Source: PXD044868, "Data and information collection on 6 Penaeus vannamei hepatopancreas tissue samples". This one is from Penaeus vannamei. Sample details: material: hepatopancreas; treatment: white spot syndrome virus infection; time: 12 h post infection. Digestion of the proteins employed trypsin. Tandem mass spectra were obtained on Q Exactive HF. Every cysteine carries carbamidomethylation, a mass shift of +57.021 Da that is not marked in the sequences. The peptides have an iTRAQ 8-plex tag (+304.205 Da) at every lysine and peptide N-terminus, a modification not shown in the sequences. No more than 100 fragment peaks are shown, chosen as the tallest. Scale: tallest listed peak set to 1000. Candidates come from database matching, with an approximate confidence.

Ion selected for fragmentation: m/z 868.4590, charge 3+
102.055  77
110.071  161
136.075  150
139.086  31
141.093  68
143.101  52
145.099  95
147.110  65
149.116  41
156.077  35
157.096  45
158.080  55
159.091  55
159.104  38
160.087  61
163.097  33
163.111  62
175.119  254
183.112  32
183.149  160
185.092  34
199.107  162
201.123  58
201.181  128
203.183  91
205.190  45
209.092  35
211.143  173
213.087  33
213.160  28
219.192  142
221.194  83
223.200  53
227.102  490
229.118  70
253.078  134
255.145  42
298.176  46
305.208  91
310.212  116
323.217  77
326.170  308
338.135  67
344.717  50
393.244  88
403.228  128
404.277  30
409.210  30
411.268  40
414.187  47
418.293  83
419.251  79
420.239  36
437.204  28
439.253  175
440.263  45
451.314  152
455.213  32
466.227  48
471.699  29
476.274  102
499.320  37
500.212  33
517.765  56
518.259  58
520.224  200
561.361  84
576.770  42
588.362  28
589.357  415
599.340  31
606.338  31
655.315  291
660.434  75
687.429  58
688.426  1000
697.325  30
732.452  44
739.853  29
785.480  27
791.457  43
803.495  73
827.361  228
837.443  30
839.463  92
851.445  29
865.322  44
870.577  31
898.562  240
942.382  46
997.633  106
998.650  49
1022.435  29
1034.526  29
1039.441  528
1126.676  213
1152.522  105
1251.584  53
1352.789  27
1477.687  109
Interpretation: NGLVPIVEPEVLPDGDHDLDR [firm]
Molecular formula: C107[13C]7H183N30[15N]O38; Theoretical neutral mass: 2602.3545 Da; Share of listed intensity explained: 66%; Bond coverage: 17 of 20; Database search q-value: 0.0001; Observed mass: 2602.355 Da; Residues whose order the peaks leave open: P9-E10, G15-D16, L19-D20
Peak assignments:
688.43  b4+
1039.44  y9+
227.10  internal EP
589.36  b3+
326.17  internal VEP
655.32  y5+
175.12  y1+
898.56  b6+
827.36  y7+
1126.68  b8+
520.22  y9++
439.25  internal PIVE
211.14  internal PI
199.11  internal EP-CO
110.07  immonium H
183.15  internal PI-CO
403.23  y3+
310.21  internal LVP
1477.69  y13+
997.63  b7+
1152.52  y10+
476.27  b2+
561.36  a3+
419.25  b1+
102.06  immonium E
660.43  a4+
229.12  internal VE
201.12  internal VE-CO
518.26  y4+
1251.58  y11+
414.19  y7++
942.38  y8+
576.77  y10++
209.09  internal EP-H2O
185.09  internal PD-CO
213.09  internal PD
455.21  internal VEPE
471.70  y8++
213.16  internal LV
785.48  b5+